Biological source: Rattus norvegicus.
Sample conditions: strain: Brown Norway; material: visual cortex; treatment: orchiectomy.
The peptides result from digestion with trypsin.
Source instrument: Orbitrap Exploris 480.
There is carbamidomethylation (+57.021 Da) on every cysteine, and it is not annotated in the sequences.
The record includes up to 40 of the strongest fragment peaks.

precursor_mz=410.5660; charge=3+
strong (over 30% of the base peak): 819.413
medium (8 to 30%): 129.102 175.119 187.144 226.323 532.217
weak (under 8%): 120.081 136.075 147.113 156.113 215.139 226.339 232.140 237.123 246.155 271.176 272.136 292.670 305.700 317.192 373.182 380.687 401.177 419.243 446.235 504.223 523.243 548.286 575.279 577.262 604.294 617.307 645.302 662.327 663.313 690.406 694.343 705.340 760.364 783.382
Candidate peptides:
1) KIKEGVEEAAR (confidence 90%)
Mods: none | Calculated monoisotopic mass: 1228.6776 Da | Share of listed intensity explained: 12% | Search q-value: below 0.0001 | Precursor neutral mass: 1228.676 Da
Fragment ions: y1 175.119, y2 246.155, y3 317.192, y4 446.235, y5 575.279